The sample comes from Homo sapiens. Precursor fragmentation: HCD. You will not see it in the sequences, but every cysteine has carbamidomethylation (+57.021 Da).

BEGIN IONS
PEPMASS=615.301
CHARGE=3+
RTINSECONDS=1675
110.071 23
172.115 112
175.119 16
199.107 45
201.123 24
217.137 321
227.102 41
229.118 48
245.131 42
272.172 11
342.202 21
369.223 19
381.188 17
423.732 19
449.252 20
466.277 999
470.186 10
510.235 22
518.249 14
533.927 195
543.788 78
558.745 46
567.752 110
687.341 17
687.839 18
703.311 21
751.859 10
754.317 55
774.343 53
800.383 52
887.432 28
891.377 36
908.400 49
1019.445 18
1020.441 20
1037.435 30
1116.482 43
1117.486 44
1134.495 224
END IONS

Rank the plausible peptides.
MIPENEFHHKDPPPR 0.99

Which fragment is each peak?
y4 (466.28) | a2 (217.14) | y13^3+ (533.93) | internal PENEFH (754.32) | y13^2+ (800.38) | internal PE-CO (199.11) | b9-H2O (1117.49) | b2 (245.13) | internal PE (227.10) | Imm-H (110.07) | y4-NH3 (449.25) | y3 (369.22) | y7^2+ (423.73) | y11^2+ iso1 (687.84) | y11^2+ (687.34) | internal HKD (381.19) | y1 (175.12) | internal HHKD (518.25) | y2 (272.17) | y12^2+ (751.86) | internal PENE (470.19)